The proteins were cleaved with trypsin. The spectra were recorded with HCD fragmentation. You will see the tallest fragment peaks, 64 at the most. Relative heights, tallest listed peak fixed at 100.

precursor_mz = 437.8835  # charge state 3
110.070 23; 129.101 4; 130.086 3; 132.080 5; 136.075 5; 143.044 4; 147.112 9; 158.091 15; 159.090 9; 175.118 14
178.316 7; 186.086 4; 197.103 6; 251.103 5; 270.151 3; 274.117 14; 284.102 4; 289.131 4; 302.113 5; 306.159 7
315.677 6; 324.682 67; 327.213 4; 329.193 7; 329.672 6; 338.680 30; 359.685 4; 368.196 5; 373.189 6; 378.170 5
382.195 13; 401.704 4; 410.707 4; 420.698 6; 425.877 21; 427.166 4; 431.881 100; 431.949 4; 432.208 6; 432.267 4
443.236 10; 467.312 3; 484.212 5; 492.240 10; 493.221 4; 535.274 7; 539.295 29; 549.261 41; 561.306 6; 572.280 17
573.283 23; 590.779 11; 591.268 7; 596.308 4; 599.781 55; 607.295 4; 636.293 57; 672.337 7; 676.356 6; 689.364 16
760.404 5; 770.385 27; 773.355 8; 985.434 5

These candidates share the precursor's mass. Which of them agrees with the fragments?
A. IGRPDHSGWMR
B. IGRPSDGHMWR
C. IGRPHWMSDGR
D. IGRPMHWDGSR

Answer: A
Match counts for b and y ions: 16 for A, 7 for B, 5 for C and 5 for D.

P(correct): 0.99
Peak assignments: immonium H 110.070, y1-NH3 158.091, immonium W 159.090, y1 175.118, b5²⁺ 270.151, y2-NH3 289.131, y2 306.159, b3 327.213, b6-H2O²⁺ 329.672, b6²⁺ 338.680, b7-H2O²⁺ 373.189, y6-H2O²⁺ 378.170, b7²⁺ 382.195, b8-H2O²⁺ 401.704, b8²⁺ 410.707, p-H2O³⁺ 431.881, p-NH3³⁺ 432.208, y8-H2O²⁺ 484.212, y3 492.240, y8²⁺ 493.221, b5 539.295, y4 549.261, y10-H2O²⁺ 590.779, y10-NH3²⁺ 591.268, y10²⁺ 599.781, y5 636.293, b6 676.356, y6 773.355, y8 985.434